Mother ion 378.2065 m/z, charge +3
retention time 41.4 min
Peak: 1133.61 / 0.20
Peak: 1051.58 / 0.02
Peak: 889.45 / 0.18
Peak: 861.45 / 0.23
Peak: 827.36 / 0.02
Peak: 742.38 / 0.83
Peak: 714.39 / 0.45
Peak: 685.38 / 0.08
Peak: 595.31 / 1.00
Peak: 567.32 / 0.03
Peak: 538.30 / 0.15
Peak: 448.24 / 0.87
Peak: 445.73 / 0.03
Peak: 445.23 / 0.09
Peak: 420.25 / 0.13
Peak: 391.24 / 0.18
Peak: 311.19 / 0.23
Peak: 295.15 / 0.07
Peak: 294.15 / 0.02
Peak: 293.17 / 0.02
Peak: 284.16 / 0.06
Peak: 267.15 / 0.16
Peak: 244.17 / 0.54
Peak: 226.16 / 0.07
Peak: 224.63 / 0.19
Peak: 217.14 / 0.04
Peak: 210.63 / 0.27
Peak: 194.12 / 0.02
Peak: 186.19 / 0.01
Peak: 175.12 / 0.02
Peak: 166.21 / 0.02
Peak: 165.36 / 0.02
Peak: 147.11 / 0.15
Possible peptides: {"[Carbamidomethyl]-RPHFFFPK": 0.70, "none of these": 0.30}
Explained peaks:
Peak: 1133.61 / 0.20 unknown
Peak: 1051.58 / 0.02 unknown
Peak: 889.45 / 0.18 b6
Peak: 861.45 / 0.23 a6
Peak: 827.36 / 0.02 unknown
Peak: 742.38 / 0.83 b5
Peak: 714.39 / 0.45 a5
Peak: 685.38 / 0.08 y5
Peak: 595.31 / 1.00 b4
Peak: 567.32 / 0.03 a4
Peak: 538.30 / 0.15 y4
Peak: 448.24 / 0.87 b3
Peak: 445.73 / 0.03 unknown
Peak: 445.23 / 0.09 b6^2
Peak: 420.25 / 0.13 a3
Peak: 391.24 / 0.18 y3
Peak: 311.19 / 0.23 b2
Peak: 295.15 / 0.07 int FF
Peak: 294.15 / 0.02 unknown
Peak: 293.17 / 0.02 b2-H2O
Peak: 284.16 / 0.06 unknown
Peak: 267.15 / 0.16 int FF-CO
Peak: 244.17 / 0.54 y2
Peak: 226.16 / 0.07 y2-H2O
Peak: 224.63 / 0.19 b3^2
Peak: 217.14 / 0.04 unknown
Peak: 210.63 / 0.27 unknown
Peak: 194.12 / 0.02 unknown
Peak: 186.19 / 0.01 unknown
Peak: 175.12 / 0.02 unknown
Peak: 166.21 / 0.02 unknown
Peak: 165.36 / 0.02 unknown
Peak: 147.11 / 0.15 y1

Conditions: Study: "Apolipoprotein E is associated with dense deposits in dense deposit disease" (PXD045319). The sample is from Homo sapiens. Experimental condition: material: laser-microdissected glomeruli (FFPE kidney biopsy); clinical group: C3 glomerulonephritis. Protein cleavage by trypsin.